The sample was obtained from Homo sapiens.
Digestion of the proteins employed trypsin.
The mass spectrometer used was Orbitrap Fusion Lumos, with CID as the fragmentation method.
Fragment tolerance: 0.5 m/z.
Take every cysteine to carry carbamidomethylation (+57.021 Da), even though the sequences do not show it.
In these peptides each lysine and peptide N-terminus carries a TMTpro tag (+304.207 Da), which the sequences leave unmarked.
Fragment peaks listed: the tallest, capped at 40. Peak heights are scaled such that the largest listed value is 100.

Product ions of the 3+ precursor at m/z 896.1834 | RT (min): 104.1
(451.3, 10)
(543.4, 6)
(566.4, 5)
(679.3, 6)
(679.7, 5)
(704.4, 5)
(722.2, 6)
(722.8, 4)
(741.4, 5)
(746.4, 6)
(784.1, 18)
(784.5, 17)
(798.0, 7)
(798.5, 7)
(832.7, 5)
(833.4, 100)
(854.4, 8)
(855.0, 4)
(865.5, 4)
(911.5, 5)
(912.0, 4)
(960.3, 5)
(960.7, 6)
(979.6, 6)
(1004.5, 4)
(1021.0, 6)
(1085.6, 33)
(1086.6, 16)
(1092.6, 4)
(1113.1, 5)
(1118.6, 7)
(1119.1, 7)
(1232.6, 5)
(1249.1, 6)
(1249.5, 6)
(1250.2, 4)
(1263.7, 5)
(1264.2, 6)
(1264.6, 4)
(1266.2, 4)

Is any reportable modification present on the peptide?
No modification to report.

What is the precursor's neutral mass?
Applying (m/z − 1.00728) × 3 yields 2685.528 Da.

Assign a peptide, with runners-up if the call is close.
ILDKCNEIINWLDK
Estimated confidence: confident, 99%

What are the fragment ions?
451.3: y1; 566.4: y2; 679.3: y3; 741.4: b7++; 798.0: b8++; 854.4: b9++; 865.5: y4; 911.5: b10++; 979.6: y5; 1004.5: b11++; 1021.0: y11++; 1092.6: y6; 1118.6: b13++